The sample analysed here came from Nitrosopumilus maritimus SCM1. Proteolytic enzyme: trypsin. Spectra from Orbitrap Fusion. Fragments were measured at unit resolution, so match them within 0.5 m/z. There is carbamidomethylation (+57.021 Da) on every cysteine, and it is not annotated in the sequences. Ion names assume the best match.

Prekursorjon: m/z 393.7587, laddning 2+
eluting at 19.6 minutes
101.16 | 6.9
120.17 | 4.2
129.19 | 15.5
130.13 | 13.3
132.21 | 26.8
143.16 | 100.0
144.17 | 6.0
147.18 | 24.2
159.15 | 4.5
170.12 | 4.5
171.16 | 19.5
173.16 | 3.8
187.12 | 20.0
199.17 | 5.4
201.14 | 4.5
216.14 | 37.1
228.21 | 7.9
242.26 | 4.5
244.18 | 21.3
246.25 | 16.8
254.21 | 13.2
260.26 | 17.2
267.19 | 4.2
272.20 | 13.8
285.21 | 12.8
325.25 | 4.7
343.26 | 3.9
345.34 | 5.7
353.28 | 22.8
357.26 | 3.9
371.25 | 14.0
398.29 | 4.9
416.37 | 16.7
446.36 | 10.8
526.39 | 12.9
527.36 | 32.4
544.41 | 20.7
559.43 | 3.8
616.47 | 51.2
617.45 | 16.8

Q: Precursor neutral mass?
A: 785.503 Da, obtained as 2 × (m/z − 1.00728).

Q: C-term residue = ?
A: Residue: lysine (K).

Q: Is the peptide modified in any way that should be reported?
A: No, there is none to report.

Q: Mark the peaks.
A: 129.19 [y1-H2O+]; 143.16 [a2+]; 147.18 [y1+]; 171.16 [b2+]; 246.25 [y2+]; 345.34 [y3+]; 446.36 [y4+]; 559.43 [y5+]; 616.47 [y6+]; 617.45 [y6+ 13C]

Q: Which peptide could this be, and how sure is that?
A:
1) GLGLTVVK | 0.99

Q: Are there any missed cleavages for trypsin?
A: There are none.